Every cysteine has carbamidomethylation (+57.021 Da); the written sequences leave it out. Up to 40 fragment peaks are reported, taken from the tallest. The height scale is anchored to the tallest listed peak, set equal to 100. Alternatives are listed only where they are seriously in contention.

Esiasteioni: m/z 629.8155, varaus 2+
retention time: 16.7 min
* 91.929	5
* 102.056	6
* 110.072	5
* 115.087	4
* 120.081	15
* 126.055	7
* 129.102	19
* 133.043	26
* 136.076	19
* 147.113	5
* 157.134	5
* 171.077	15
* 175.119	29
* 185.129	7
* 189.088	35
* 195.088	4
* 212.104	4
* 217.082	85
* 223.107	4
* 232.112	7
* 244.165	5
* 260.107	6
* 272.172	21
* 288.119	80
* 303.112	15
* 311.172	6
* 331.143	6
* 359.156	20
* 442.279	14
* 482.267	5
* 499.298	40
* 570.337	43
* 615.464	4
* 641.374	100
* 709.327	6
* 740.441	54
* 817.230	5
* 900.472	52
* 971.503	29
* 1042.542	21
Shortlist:
1) SEAACVAAGPGIR: confident
PTMs: only the fixed ones
Theoretical neutral mass: 1257.6136 Da
Precursor error: +2.3 ppm
Share of listed intensity explained: 81%
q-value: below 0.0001
Taxon: Mus musculus
Neutral mass: 1257.616 Da
Order not fixed by the main ion series: S1-E2, P10-I12
Assigned peaks: 102.06 -> E immonium, 133.04 -> C(cam) immonium, 175.12 -> y1, 189.09 -> a2, 212.10 -> int(GPG), 217.08 -> b2, 232.11 -> int(CV-CO), 260.11 -> int(CV), 288.12 -> b3, 303.11 -> int(AAC), 331.14 -> int(ACV), 359.16 -> b4, 442.28 -> y4, 482.27 -> y5-NH3, 499.30 -> y5, 570.34 -> y6, 641.37 -> y7, 740.44 -> y8, 900.47 -> y9, 971.50 -> y10, 1042.54 -> y11

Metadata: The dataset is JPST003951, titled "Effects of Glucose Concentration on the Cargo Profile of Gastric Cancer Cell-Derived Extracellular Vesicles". Sample origin: Mus musculus. Sample details: strain: GAN-KP gastric cancer cells; material: extracellular vesicles from conditioned medium. The protein sample was treated with trypsin for digestion. Acquisition instrument: Q Exactive.